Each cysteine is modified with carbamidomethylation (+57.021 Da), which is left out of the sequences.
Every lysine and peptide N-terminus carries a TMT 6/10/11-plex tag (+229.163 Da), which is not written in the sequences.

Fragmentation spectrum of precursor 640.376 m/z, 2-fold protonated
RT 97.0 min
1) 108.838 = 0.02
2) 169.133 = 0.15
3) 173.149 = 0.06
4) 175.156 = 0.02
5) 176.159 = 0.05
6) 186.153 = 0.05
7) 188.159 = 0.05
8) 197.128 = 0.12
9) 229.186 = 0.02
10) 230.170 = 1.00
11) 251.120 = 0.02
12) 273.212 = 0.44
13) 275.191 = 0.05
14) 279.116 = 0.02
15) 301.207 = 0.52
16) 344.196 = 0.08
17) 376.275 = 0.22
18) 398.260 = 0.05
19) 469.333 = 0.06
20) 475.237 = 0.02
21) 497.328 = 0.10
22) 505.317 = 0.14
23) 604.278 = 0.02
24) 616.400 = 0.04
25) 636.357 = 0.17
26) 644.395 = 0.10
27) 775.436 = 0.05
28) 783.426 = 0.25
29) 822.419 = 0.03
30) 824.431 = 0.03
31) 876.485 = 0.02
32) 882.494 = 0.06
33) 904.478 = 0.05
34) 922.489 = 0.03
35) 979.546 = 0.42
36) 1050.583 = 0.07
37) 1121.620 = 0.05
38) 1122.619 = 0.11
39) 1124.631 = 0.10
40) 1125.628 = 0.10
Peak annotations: 376.275 y1, 505.317 y2, 636.357 y3, 783.426 y4, 882.494 y5, 979.546 y6, 301.207 b1, 398.260 b2, 497.328 b3, 644.395 b4, 775.436 b5, 904.478 b6, 273.212 a1, 469.333 a3, 616.400 a4, 876.485 a6, 169.133 internal-PV-CO, 197.128 internal-PV, 251.120 internal-FM-CO, 279.116 internal-FM, 344.196 internal-PVF, 475.237 internal-PVFM, 604.278 internal-PVFME, 230.170 tag ion
Best candidate: APVFMEK
Estimated confidence: 99%
Chemical formula: C54[13C]8H100N10[15N]2O14S
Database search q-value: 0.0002
Observed mass: 1278.737 Da
Order not shown by the fragments: none

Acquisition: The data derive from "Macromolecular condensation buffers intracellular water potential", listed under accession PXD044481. The sample derives from Mus musculus. Lysis in urea, Lys-C/trypsin digestion, TMT10plex labelling, pooled, basic pH reverse-phase fractionation into 18 fractions, nanoLC-MS/MS on Q Exactive Plus, data-dependent acquisition. Sample conditions: material: primary lung fibroblasts; tmt channels: control, hypoosmotic, hyperosmotic, low temperature, high temperature (duplicates) mixed in one run. Digestion was done with trypsin. Which fragmentation method? HCD.